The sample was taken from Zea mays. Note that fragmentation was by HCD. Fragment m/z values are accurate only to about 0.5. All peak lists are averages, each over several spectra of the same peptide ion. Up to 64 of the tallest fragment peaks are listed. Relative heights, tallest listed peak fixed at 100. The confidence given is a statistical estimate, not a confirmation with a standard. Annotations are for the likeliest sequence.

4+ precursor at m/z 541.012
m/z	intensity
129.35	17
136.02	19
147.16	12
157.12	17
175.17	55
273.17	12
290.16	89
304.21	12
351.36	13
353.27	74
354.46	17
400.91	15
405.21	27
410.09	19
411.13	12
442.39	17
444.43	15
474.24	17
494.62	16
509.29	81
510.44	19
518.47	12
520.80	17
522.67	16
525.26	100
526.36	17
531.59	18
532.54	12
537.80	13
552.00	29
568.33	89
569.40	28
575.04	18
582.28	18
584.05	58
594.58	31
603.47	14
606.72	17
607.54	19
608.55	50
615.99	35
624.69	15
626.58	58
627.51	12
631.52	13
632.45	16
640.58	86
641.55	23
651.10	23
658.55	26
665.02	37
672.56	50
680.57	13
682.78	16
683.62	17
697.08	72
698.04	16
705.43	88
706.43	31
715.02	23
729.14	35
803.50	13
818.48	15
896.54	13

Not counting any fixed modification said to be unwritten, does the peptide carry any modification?
Yes, it has oxidation on M2 and oxidation on M7.

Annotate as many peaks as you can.
175.17 y(1), 290.16 y(2), 405.21 y(3), 568.33 y(4), 705.43 y(5), 353.27 y(5)++, 818.48 y(6), 304.21 b(2), 400.91 b(6)++, 474.24 b(7)++, 615.99 b(10)++, 672.56 b(11)++, 729.14 b(12)++, 157.12 y(1)-H2O, 273.17 y(2)-NH3, 136.02 imm Y, 569.40 y(4) M+1, 706.43 y(5) M+1

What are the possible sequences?
  RM(ox)RPNEM(ox)PVSLIHYDDR (0.99)

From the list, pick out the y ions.
y1, y2, y3, y4, y5 and y6.